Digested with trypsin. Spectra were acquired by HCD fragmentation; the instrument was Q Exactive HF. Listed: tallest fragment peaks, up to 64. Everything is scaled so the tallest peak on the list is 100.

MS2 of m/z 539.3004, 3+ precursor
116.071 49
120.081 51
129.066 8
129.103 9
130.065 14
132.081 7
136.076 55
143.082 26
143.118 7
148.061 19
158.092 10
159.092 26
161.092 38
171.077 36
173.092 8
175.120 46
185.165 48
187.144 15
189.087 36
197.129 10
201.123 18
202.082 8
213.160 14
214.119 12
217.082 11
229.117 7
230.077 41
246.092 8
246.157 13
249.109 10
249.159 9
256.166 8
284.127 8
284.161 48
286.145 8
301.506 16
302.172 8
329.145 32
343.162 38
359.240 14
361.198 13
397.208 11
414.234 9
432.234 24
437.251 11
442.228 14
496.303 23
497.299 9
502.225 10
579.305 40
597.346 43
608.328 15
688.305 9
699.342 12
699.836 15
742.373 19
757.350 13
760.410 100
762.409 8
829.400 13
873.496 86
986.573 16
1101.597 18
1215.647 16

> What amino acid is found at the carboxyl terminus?
It is arginine (R).

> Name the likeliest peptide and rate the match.
1) STLVNDILYTHLAR [0.99]

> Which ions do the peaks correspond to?
760.41 [y6]; 873.50 [y7]; 136.08 [Imm-Y]; 284.16 [b3-H2O]; 185.17 [internal-LV-CO]; 175.12 [y1]; 597.35 [y5]; 230.08 [internal-ND]; 161.09 [a2]; 343.16 [internal-NDI]; 189.09 [b2]; 171.08 [b2-H2O]; 329.15 [internal-VND]; 496.30 [y4]; 1101.60 [y9]; 201.12 [internal-DI-CO]; 1215.65 [y10]; 986.57 [y8]; 608.33 [y10^2]; 442.23 [internal-LVND]; 213.16 [internal-LV]; 359.24 [y3]; 246.16 [y2]; 214.12 [internal-VN]; 437.25 [y7^2]; 158.09 [y1-NH3]; 202.08 [internal-ND-CO]; 302.17 [b3]; 229.12 [internal-DI]
Probable second peptide in the scan: TDERWPSYFAWR, 3+, precursor 538.59. Ions: 217.08 [b2]; 361.20 [y2]; 432.23 [y3]; 502.23 [b4]; 579.31 [y4]; 688.31 [b5]; 742.37 [y5]; 829.40 [y6]